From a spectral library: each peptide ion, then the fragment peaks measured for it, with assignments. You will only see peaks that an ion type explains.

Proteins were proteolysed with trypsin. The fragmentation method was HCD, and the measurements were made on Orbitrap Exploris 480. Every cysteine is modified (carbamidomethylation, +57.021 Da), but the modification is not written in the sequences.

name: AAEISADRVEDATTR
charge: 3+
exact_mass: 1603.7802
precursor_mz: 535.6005
productMz: [115.086, 131.081, 143.081, 158.092, 159.075, 173.091, 173.128, 175.119, 201.087, 201.123, 215.139, 225.123, 243.134, 244.130, 259.139, 272.124, 276.165, 377.212, 448.250, 474.247, 531.760, 563.279, 567.280, 601.789, 610.794, 658.329, 667.337, 692.319, 722.853, 731.857, 767.376, 791.390, 1045.488, 1203.548]
i: [494, 27, 617, 35, 32, 48, 21, 153, 78, 23, 127, 16, 23, 29, 38, 245, 18, 25, 288, 171, 79, 74, 179, 27, 999, 47, 533, 51, 125, 428, 98, 50, 28, 30]
assignment: ["a2", "int SA-CO", "b2", "y1-NH3", "int SA", "int AT", "int IS-CO", "y1", "int AE", "int IS", "int EI-CO", "int EI-H2O", "int EI", "a3", "y2-NH3", "b3", "y2", "y3", "y4", "y8(2+)", "y9(2+)", "y5", "y10(2+)", "y11-H2O(2+)", "y11(2+)", "y12-H2O(2+)", "y12(2+)", "y6", "y13-H2O(2+)", "y13(2+)", "y14(2+)", "y7", "y9-NH3", "y11-NH3"]
ID confidence: 99%

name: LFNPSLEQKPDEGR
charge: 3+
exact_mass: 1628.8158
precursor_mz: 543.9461
productMz: [120.080, 157.096, 167.081, 173.128, 175.118, 185.092, 201.123, 212.103, 213.086, 232.140, 233.164, 261.158, 262.117, 280.165, 298.173, 361.182, 419.213, 427.219, 470.727, 536.272, 555.272, 573.261, 579.788, 619.806, 628.315, 685.337, 701.356, 812.385, 829.409, 958.455, 1071.541, 1158.570, 1255.620]
i: [999, 74, 82, 114, 120, 181, 104, 131, 92, 170, 769, 367, 111, 73, 58, 275, 61, 97, 69, 97, 57, 727, 154, 67, 514, 122, 202, 68, 200, 290, 146, 137, 61]
assignment: ["F immonium", "int PS-CO", "int PS-H2O", "int SL-CO", "y1", "int PS", "int SL", "int NP", "int PD", "y2", "a2", "b2", "int FN", "int PSL-H2O", "int PSL", "y3", "y11(3+)", "int PSLE", "y8-H2O(2+)", "y9(2+)", "int PSLEQ", "y5", "y10(2+)", "y11-NH3(2+)", "y11(2+)", "y12(2+)", "y6", "y7-NH3", "y7", "y8", "y9", "y10", "y11"]
ID confidence: 99%

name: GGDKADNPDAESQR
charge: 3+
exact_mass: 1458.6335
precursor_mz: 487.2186
productMz: [115.050, 129.114, 158.092, 173.093, 175.119, 185.092, 201.087, 213.087, 216.098, 244.131, 284.123, 286.150, 358.174, 373.179, 390.209, 401.686, 411.195, 413.168, 429.209, 501.240, 519.252, 526.223, 544.232, 590.288, 640.266, 641.248, 658.276, 687.302, 705.313, 802.366, 870.358]
i: [85, 66, 80, 63, 529, 133, 86, 578, 66, 120, 101, 55, 59, 62, 763, 261, 143, 64, 178, 92, 458, 76, 295, 999, 92, 327, 521, 114, 498, 80, 64]
assignment: ["b2", "R immonium", "y1-NH3", "int AE-CO", "y1", "int PD-CO", "int AE", "int PD", "int SQ", "int DK", "int PDA", "y2-NH3", "b4", "y3-NH3", "y3", "y7(2+)", "b5-H2O", "int PDAE", "b5", "y4-H2O", "y4", "b6-H2O", "b6", "y5", "b7-H2O", "b7-NH3", "b7", "y6-H2O", "y6", "y7", "b9"]
ID confidence: 99%

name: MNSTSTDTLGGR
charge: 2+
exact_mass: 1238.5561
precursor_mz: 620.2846
productMz: [158.092, 161.092, 171.076, 174.088, 175.119, 189.087, 202.083, 218.096, 229.064, 246.090, 289.161, 315.113, 316.096, 333.124, 402.245, 416.156, 503.292, 618.320, 719.367, 788.386, 806.398, 889.431, 907.445, 976.469, 994.478, 1091.491, 1108.517]
i: [81, 89, 117, 66, 259, 91, 126, 78, 277, 618, 287, 113, 73, 148, 125, 63, 541, 304, 416, 77, 980, 71, 560, 105, 999, 82, 289]
assignment: ["y1-NH3", "int ST-CO", "int ST-H2O", "int NS-CO", "y1", "int ST", "int NS", "a2", "b2-NH3", "b2", "y3", "b3-H2O", "b3-NH3", "b3", "y4", "b4-H2O", "y5", "y6", "y7", "y8-H2O", "y8", "y9-H2O", "y9", "y10-H2O", "y10", "y11-NH3", "y11"]
ID confidence: 99%